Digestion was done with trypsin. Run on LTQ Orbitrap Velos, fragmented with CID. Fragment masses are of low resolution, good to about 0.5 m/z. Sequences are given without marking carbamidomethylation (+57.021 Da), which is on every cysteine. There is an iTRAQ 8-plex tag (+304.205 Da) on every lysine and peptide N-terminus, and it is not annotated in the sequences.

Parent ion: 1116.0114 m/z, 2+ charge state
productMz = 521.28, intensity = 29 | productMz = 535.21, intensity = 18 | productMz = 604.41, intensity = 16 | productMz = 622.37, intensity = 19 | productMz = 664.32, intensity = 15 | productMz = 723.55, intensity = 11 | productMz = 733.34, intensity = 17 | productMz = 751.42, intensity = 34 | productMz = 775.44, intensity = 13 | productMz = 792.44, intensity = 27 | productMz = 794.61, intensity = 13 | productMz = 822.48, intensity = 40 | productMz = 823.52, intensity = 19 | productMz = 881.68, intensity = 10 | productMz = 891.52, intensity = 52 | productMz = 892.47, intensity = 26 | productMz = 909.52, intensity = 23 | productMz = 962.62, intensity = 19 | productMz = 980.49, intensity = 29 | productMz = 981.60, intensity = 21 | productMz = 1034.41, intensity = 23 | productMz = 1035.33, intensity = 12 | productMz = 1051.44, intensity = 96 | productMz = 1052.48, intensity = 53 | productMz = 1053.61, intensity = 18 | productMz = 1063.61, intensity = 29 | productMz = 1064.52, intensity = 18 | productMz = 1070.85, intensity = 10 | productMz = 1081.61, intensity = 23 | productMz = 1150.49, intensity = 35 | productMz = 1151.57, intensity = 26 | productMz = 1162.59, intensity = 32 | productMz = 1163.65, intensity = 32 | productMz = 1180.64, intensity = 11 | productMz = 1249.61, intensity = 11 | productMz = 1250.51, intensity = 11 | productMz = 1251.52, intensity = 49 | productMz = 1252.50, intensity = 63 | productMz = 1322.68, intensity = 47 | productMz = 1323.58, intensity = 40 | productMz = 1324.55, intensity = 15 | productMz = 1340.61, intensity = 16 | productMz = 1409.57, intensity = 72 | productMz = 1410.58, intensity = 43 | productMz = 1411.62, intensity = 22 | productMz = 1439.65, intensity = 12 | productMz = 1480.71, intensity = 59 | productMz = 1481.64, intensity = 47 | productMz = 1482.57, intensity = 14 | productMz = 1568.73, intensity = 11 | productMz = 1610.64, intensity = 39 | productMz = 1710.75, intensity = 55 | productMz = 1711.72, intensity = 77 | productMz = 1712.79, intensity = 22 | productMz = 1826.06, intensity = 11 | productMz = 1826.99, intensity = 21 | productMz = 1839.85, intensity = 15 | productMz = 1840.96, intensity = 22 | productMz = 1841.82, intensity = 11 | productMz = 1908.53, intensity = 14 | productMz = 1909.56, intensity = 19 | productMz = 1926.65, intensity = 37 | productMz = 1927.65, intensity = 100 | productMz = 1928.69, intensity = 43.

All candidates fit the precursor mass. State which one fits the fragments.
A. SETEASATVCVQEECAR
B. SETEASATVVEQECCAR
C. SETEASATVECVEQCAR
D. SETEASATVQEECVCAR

Answer A: SETEASATVCVQEECAR. b and y ions matched to peaks: 23 for A, 18 for B, 18 for C and 18 for D.

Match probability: 0.99
Interpreted peaks:
y(4): 535.21
y(5) +E: 664.32
y(6) +Q: 792.44
y(8) +CV: 1051.44
y(9) +V: 1150.49
y(10) +T: 1251.52
y(11) +A: 1322.68
y(12) +S: 1409.57
y(13) +A: 1480.71
y(15) +TE: 1710.75
y(16) +E: 1839.85
b(2) +SE: 521.28
b(3) +T: 622.37
b(4) +E: 751.42
b(5) +A: 822.48
b(6) +S: 909.52
b(7) +A: 980.49
b(8) +T: 1081.61
b(9) +V: 1180.64
b(10) +C: 1340.61
b(11) +V: 1439.65
y(8)-NH3: 1034.41
b(3)-H2O: 604.41
b(4)-H2O: 733.34
b(7)-H2O: 962.62
b(8)-H2O: 1063.61
b(9)-H2O: 1162.59
y(7) or b(6)-H2O: 891.52
b(5) 13C: 823.52
b(7) 13C: 981.60
y(8)-NH3 13C: 1035.33
y(8) 13C: 1052.48
b(8)-H2O 13C: 1064.52
y(9) 13C: 1151.57
y(11) 13C: 1323.58
y(12) 13C: 1410.58
y(13) 13C: 1481.64